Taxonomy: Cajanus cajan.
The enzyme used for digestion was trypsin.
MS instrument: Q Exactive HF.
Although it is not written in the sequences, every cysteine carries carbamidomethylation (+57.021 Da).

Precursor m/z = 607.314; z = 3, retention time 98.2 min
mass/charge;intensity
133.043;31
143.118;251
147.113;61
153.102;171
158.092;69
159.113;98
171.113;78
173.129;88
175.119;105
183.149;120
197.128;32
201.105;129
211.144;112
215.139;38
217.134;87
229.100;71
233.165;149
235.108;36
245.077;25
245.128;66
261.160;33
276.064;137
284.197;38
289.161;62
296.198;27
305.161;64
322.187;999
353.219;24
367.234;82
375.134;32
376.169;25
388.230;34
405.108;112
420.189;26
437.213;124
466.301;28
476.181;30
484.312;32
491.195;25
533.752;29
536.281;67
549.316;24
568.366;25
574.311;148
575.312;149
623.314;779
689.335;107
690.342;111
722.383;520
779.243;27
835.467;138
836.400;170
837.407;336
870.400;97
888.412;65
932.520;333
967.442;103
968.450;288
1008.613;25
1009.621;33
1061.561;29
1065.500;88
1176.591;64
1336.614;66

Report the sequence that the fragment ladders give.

Charge 3+ and m/z 607.314 put the neutral mass of the precursor at 1818.920 Da.

The y ions, taken from the C-terminus, build up from water plus a proton (19.018):
y1 175.119: +156.101 = R
y2 322.187: +147.068 = F
y3 437.213: +115.026 = D
y4 536.281: +99.068 = V
y5 623.314: +87.033 = S
y6 722.383: +99.069 = V
y7 835.467: +113.084 = L/I
y8 932.520: +97.053 = P
y9 1061.561: +129.041 = E
y10 1176.591: +115.030 = D
y11 1336.614: +160.023 = C(+57.02)
Mass difference, last y ion to MH+: 483.31 = a gap (residues unknown)

b series | from N-terminus | start H+ (1.007):
b2 171.113: +170.106 = maybe A + V, or G + L/I; order not shown
b3 284.197: +113.084 = L/I
b5 484.312: +200.115 = maybe L/I + S, or T + V; order not shown
b 888.412: +404.100 = a gap (residues unknown)

Combined: [170.106]L[200.115]CDEPLVSVDFR. These steps give only the mass of each gap. L = Leu or Ile.

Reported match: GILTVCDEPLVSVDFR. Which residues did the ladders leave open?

Gap 170.106 -> GI (170.106)
Gap 200.115 -> TV (200.116)
Whole peptide: calculated 1818.919 Da, measured 1818.920.

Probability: 99%
Peak assignments: {"imm C(cam)": 133.04, "a2": 143.12, "b2-H2O": 153.10, "y1-NH3": 158.09, "b2": 171.11, "y1": 175.12, "PL-CO internal": 183.15, "LT-H2O internal": 197.13, "PL internal": 211.14, "LT internal": 215.14, "DE internal": 245.08, "CD internal": 276.06, "b3": 284.20, "y2-NH3": 305.16, "y2": 322.19, "b4-H2O": 367.23, "VCD internal": 375.13, "CDE internal": 405.11, "y3-NH3": 420.19, "y3": 437.21, "b5-H2O": 466.30, "TVCD internal": 476.18, "b5": 484.31, "y4": 536.28, "y5": 623.31, "y6": 722.38, "y7": 835.47, "b8-H2O": 870.40, "b8": 888.41, "y8": 932.52, "y9": 1061.56, "y10": 1176.59, "y11": 1336.61}
Probably mixed in: FPMFDWVGGR (2+), giving b2 245.13, y3 289.16, b3 376.17, y4 388.23, y5 574.31, y6 689.34, y7 836.40, y8 967.44